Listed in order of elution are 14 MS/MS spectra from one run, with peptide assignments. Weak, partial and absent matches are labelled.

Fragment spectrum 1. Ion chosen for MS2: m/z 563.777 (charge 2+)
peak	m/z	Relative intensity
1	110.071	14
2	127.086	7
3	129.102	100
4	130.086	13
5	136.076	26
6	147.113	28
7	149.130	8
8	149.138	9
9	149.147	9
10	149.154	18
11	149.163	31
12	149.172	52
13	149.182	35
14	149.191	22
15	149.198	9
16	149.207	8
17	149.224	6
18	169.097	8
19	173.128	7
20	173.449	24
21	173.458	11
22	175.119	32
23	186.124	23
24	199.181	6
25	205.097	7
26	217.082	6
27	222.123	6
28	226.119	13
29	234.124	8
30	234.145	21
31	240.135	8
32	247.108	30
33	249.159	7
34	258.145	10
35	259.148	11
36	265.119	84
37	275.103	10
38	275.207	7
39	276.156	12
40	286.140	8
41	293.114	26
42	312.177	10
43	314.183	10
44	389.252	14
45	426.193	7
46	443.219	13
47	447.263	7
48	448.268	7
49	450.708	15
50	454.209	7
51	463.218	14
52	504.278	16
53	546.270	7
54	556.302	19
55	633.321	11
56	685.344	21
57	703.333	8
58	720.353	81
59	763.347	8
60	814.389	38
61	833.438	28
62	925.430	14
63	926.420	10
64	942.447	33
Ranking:
* EYISEDNKK picked at isotope +1 (0.99)
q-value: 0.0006
What each peak is: y1-H2O 129.102; a2 265.119; y6 720.353; y7 833.438; y1 147.113; Imm-Y 136.076; b2 293.114; y4 504.278; y3 389.252; y1-NH3 130.086; y5 633.321; b2-H2O 275.103; y6-NH3 703.333; y2 275.207

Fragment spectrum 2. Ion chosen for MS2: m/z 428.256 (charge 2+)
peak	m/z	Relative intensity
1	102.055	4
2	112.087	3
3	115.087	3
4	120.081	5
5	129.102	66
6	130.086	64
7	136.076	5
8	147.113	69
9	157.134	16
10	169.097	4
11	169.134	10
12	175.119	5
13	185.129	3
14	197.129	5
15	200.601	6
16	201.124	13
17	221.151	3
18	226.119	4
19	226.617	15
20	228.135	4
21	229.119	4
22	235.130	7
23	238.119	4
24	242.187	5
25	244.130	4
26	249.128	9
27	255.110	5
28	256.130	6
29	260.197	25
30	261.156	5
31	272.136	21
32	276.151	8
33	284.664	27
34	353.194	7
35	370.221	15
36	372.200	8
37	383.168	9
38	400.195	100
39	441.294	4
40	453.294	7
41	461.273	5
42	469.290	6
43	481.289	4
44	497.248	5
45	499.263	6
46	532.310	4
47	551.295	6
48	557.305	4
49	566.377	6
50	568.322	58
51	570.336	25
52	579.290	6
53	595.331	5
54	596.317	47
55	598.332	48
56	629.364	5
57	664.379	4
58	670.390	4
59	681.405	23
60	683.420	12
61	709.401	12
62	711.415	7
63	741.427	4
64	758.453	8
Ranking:
* N[Deamidated]RQPVLK (0.98)
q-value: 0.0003
What each peak is: b3 400.195; y1 147.113; y1-H2O 129.102; y1-NH3 130.086; a5 568.322; b5 596.317; y2 260.197; a6 681.405; b2 272.136; b6 709.401; PV-CO internal 169.134; b4²⁺ 249.128; b3-NH3 383.168; a3 372.200; b5-NH3 579.290; b4 497.248; y2-H2O 242.187; PV internal 197.129; b2-NH3 255.110; RQPV internal 481.289; QP internal 226.119; Imm-R-NH3 112.087

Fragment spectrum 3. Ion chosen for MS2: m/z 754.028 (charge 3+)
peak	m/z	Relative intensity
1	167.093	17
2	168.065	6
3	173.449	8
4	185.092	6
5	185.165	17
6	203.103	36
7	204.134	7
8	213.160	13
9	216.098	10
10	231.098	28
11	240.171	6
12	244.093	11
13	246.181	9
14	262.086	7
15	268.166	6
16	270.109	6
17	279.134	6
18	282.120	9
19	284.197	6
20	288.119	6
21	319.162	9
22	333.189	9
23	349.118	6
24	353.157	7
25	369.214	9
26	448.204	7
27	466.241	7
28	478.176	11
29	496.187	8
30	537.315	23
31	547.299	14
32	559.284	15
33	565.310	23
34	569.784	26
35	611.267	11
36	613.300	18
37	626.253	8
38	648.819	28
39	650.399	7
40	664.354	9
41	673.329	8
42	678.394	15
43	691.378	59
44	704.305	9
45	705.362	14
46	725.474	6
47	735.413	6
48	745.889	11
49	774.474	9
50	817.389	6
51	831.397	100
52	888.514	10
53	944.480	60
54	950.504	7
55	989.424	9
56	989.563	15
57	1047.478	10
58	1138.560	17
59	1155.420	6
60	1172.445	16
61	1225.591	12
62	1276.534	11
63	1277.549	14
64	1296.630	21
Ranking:
* NESSHANTESDVTNSGK[Methyl]IEVK (0.35)
* anything else (0.65)
What each peak is: b11 1172.445; y9 989.563; b2 244.093; a2 216.098; y8 888.514; y2 246.181; y7 774.474; b6 626.253; b11-NH3 1155.420

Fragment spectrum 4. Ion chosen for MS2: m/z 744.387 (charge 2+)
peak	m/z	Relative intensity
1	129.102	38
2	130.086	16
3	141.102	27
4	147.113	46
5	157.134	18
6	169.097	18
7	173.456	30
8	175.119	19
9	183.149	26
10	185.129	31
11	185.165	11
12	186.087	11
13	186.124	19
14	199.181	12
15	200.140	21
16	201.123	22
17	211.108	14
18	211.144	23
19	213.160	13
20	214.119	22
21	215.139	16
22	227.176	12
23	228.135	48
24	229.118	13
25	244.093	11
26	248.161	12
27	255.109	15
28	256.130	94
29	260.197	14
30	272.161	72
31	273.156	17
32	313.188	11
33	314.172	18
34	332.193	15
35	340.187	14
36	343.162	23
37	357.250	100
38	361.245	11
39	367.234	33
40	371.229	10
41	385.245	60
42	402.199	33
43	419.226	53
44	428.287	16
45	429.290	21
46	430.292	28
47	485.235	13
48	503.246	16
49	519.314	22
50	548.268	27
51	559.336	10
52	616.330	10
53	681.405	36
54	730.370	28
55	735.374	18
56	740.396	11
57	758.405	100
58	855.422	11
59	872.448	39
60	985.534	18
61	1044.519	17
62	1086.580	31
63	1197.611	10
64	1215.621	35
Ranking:
* SK[Carbamidomethyl]ETLNPLESGQK (0.45)
* [Carbamidomethyl]-SKETLNPLESGQK (0.25)
* anything else (0.30)
Same sequence; the site is what is uncertain.
What each peak is, taking the likeliest candidate: y7 758.405; b2-NH3 256.130; y4 419.226; y1 147.113; y8 872.448; y1-H2O 129.102; y11 1215.621; b3 402.199; y10 1086.580; b6 730.370; y5 548.268; y9 985.534; b2 273.156; y1-NH3 130.086; b4 503.246; y3 332.193; PLE internal 340.187; b4-H2O 485.235; y8-NH3 855.422; y7-H2O 740.396; y11-H2O 1197.611; b5 616.330

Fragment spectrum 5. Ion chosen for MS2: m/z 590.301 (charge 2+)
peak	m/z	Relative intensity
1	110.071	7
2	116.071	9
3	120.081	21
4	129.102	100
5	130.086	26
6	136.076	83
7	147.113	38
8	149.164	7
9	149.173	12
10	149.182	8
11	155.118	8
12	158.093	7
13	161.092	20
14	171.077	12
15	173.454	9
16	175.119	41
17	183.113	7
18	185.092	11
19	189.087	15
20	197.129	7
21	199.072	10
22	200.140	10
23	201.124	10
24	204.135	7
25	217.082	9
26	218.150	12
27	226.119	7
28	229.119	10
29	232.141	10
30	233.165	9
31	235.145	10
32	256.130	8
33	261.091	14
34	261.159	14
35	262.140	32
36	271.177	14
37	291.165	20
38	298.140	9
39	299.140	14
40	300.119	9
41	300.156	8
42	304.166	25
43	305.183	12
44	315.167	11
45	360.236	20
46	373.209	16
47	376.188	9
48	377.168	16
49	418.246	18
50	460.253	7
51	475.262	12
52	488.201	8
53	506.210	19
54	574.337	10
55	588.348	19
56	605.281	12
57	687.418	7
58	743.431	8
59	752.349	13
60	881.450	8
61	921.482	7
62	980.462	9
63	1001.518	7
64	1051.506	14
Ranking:
* KADIFVEN[Deamidated]DK (0.98)
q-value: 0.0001
What each peak is: y1-H2O 129.102; y1 147.113; y2 262.140; y1-NH3 130.086; Imm-F 120.081; y4 506.210; y3 377.168; y9 1051.506; y6 752.349; y5 605.281; b3 315.167; b2 200.140; DIF internal 376.188; y8 980.462; b3-NH3 298.140; y4-H2O 488.201; ADI internal 300.156; b2-NH3 183.113

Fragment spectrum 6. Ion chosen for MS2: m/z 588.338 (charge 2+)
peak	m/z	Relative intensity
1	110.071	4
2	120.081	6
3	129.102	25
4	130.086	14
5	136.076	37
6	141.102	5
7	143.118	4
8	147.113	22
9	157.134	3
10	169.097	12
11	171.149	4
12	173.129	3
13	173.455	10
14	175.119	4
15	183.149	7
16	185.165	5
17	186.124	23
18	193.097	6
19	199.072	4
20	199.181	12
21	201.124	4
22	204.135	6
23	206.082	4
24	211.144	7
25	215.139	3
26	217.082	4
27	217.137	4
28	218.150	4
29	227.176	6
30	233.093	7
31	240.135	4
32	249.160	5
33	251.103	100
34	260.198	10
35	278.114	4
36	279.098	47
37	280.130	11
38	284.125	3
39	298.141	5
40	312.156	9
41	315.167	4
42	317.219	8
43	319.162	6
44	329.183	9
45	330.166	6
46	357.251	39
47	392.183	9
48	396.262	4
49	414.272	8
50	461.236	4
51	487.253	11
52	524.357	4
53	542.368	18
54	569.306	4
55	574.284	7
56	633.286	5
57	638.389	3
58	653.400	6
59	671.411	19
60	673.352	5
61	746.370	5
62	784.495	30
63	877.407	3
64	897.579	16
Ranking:
* DYLLEK[Carbamidomethyl]PIK (0.35)
* DYLLEK[Carbamidomethyl]PLK (0.35)
* anything else (0.30)
Mass alone cannot separate the I and L versions.
What each peak is, taking the likeliest candidate: a2 251.103; b2 279.098; y3 357.251; Imm-Y 136.076; y6 784.495; y1-H2O 129.102; y1 147.113; y5 671.411; y4 542.368; y7 897.579; y1-NH3 130.086; LL-CO internal 199.181; b4-H2O 487.253; y2 260.198; b3 392.183; PI-CO internal 183.149; PI internal 211.144; y5-H2O 653.400; LL internal 227.176; K[Carbamidomethyl]PI internal 396.262; EK[Carbamidomethyl] internal 315.167; y4-H2O 524.357

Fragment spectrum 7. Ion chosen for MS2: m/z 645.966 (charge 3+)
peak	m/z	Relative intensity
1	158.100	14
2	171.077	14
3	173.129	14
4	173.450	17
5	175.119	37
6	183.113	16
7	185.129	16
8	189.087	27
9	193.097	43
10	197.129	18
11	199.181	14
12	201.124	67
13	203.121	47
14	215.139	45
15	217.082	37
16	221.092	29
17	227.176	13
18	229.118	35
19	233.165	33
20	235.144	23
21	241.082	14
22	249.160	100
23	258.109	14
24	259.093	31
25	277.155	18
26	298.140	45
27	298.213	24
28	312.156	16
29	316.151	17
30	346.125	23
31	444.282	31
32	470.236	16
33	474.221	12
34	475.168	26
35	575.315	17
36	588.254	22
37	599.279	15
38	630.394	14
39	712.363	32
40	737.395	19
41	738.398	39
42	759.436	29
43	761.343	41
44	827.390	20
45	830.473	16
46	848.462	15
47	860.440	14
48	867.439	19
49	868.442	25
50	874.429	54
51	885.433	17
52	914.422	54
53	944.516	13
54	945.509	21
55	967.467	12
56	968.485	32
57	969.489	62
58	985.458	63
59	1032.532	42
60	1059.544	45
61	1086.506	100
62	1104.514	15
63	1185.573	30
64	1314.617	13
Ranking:
* YLSEEEVTASDLEH[Carbamidomethyl]EK (0.70)
* anything else (0.30)
What each peak is: y9 1086.506; a2 249.160; y8 985.458; y7 914.422; SDL-H2O internal 298.140; y5 712.363; y10 1185.573; SEEE internal 475.168; SEE internal 346.125; y6 827.390; b2 277.155; SDL internal 316.151; y3 470.236; y4 599.279; y11 1314.617

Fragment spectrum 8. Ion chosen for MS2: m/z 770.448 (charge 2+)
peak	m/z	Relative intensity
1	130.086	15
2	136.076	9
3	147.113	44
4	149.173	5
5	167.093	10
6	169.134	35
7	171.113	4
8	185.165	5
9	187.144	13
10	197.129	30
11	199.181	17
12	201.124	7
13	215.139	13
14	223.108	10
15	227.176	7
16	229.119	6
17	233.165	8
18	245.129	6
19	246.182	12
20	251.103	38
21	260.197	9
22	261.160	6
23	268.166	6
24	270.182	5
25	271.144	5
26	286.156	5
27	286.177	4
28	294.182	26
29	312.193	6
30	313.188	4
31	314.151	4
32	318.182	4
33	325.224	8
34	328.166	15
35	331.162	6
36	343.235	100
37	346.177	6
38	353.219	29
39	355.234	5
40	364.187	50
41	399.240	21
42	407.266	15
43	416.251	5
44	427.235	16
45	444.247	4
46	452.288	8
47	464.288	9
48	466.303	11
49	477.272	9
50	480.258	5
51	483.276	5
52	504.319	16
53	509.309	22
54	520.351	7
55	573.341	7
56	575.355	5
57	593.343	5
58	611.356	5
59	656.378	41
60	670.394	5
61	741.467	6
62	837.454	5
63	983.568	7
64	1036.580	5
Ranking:
* KSDIITLH[Carbamidomethyl]APFIK (0.70)
* anything else (0.30)
What each peak is: y1 147.113; y4 504.319; y1-NH3 130.086; y3 407.266; y2 260.197; y8 983.568; b3 331.162; y5 575.355; b8²⁺ 483.276; b9 1036.580; a4 416.251; b4 444.247

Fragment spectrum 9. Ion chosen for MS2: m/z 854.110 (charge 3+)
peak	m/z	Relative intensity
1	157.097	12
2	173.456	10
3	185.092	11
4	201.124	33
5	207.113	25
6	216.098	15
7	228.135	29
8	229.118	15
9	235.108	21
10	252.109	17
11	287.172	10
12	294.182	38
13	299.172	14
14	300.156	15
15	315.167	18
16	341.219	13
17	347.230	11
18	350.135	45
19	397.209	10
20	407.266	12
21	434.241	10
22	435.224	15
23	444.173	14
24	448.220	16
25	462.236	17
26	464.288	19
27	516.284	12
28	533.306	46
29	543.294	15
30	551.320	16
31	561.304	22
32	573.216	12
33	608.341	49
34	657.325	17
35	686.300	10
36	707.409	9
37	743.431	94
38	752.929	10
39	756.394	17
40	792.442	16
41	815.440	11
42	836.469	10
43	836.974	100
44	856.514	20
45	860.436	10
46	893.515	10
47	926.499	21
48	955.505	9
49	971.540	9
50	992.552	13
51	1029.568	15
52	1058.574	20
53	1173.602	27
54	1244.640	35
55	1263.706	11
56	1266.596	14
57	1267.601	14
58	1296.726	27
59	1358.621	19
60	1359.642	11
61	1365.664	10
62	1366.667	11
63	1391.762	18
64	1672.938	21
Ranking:
* TTPSSGDEIPALGASALYSK[Methyl]NITPR (0.35)
* anything else (0.65)
What each peak is: y16²⁺ 836.974; y16 1672.938; y13 1391.762; b3 300.156; y8 992.552; y11 1263.706; b2-H2O 185.092; y14²⁺ 752.929; y17²⁺ 893.515

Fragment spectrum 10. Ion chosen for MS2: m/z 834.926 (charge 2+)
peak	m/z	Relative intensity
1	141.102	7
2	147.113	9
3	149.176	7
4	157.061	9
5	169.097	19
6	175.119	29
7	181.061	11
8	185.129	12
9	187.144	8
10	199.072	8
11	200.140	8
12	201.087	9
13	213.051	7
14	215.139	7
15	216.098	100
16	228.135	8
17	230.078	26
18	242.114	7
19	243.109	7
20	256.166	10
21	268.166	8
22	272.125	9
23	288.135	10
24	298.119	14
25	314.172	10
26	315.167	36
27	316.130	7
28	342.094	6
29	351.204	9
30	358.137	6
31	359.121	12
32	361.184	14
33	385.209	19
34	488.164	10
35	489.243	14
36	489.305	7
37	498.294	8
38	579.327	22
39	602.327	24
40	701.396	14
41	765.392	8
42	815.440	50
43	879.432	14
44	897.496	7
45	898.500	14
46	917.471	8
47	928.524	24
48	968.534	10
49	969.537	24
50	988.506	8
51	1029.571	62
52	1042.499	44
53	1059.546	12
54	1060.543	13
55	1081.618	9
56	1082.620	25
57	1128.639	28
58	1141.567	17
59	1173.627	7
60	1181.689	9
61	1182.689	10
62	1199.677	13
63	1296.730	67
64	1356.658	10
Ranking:
* DNEEVLAYNFIGKR picked at isotope +1 (0.90)
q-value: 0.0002
What each peak is: y1 175.119; b2 230.078; y9 isotope 1082.620; y8 isotope 969.537; y7 isotope 898.500; b3 359.121; b4 488.164; y8 968.534; y9 1081.618; y7 897.496; b2-NH3 213.051; b3-NH3 342.094

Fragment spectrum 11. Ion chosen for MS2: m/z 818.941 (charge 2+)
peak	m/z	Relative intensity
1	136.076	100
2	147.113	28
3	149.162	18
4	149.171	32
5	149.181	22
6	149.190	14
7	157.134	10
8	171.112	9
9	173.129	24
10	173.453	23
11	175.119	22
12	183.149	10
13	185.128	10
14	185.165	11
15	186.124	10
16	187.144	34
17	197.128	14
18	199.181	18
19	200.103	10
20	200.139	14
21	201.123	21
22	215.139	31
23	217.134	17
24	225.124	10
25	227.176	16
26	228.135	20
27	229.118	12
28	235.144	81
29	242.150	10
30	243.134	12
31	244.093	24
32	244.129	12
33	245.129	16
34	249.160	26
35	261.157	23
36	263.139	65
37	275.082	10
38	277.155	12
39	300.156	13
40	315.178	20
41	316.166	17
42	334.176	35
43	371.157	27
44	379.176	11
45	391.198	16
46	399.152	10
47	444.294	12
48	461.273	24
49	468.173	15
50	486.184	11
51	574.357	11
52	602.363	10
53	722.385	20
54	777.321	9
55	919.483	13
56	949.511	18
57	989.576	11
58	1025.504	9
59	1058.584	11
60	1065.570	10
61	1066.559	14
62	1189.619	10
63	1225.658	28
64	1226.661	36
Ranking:
* YVALMNEQLLSINK picked at isotope +1 (0.99)
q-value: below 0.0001
What each peak is: Imm-Y 136.076; a2 235.144; b2 263.139; b3 334.176; y1 147.113; y4 461.273; y2 261.157; b3-H2O 316.166; b2-H2O 245.129; y2-NH3 244.129; y9 1058.584; y5 574.357; y10 1189.619

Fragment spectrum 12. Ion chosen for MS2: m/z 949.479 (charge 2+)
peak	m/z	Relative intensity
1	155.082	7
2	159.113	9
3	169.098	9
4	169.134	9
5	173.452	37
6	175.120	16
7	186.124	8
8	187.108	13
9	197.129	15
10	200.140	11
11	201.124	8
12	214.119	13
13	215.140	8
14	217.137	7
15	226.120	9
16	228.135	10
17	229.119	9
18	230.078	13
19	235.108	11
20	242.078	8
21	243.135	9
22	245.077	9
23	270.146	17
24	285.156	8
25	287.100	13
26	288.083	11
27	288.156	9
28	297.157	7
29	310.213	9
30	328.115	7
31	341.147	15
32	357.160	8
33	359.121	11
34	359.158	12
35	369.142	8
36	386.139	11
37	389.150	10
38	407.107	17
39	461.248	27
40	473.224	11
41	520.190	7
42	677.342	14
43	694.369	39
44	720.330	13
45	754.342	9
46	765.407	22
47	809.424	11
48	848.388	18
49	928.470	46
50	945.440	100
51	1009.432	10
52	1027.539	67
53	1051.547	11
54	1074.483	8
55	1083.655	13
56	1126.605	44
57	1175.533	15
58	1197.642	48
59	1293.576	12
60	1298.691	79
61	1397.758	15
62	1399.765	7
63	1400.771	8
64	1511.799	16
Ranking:
* DN[Deamidated]GVNVTAVVYAPAFGFR (0.40)
* DNGVN[Deamidated]VTAVVYAPAFGFR (0.05)
* DNGVNVTAVVYAPAFGFR picked at isotope +1 (0.05)
* anything else (0.50)
What each peak is, taking the likeliest candidate: y12 1298.691; y9 1027.539; y11 1197.642; y8 928.470; y10 1126.605; y6 694.369; y7 765.407; y14 1511.799; y1 175.120; y13 1397.758; y6-NH3 677.342; b3 288.083; b8-H2O 754.342; b4-H2O 369.142

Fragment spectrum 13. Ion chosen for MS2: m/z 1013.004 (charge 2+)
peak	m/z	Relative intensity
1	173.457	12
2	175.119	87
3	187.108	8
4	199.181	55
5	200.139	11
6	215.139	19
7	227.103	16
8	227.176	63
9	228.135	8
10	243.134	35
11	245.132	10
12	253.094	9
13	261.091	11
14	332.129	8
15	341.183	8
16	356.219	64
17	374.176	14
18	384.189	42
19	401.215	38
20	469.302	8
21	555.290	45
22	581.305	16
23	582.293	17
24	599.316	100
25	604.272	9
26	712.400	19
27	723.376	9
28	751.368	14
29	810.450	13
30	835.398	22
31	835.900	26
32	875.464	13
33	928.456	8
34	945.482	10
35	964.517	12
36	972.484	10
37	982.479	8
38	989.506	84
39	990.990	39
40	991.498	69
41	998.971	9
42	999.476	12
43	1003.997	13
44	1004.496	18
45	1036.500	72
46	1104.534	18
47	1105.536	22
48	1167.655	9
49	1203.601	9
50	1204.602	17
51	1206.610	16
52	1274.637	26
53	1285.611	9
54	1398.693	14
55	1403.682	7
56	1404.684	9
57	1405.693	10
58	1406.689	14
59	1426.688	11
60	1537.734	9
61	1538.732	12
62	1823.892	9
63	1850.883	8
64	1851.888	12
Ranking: unidentified

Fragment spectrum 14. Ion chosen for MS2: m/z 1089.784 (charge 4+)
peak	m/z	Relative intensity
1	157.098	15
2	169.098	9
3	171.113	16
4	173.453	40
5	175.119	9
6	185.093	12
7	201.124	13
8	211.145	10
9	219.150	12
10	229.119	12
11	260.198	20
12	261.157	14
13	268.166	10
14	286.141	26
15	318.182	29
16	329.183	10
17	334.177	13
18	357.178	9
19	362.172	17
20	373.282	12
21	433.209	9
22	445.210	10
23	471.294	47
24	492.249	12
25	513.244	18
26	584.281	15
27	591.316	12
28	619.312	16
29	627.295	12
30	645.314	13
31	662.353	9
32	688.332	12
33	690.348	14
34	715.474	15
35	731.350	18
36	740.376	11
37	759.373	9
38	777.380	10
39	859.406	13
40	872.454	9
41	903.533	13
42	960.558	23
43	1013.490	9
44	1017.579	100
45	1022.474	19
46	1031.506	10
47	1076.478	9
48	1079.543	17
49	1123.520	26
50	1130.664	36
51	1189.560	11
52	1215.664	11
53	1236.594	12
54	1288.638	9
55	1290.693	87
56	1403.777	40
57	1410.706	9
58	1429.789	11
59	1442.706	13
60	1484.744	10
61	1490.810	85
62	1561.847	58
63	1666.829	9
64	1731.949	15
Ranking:
* VAFVDPSSTSGYIFPAVILM[Oxidation]DHGINVEQDITYQFAGGHDK picked at isotope +1 (0.70)
* VAFVDPSSTSGYIFPAVILM[Oxidation]DHGINIDQDITYQFAGGHDK picked at isotope +1 (0.20)
Different peptides fit this precursor.
What each peak is, taking the likeliest candidate: b3 318.182; y10 1123.520; y9 1022.474; y7 731.350; y5 513.244; b2 171.113; y6 584.281; y8 859.406; y26²⁺ 1442.706; y11 1236.594; y26-CH4SO²⁺ 1410.706

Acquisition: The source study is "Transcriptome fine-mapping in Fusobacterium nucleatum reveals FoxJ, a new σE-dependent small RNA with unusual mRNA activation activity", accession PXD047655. Taxon: Fusobacterium nucleatum subsp. nucleatum ATCC 23726. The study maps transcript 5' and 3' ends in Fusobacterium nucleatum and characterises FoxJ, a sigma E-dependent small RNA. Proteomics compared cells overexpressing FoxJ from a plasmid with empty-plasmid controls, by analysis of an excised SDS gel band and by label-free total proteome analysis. Sample details: strain: ATCC 23726; material: cells; genome: NZ_CP028109.1. Proteins were digested with trypsin. Setup: Orbitrap Fusion, HCD.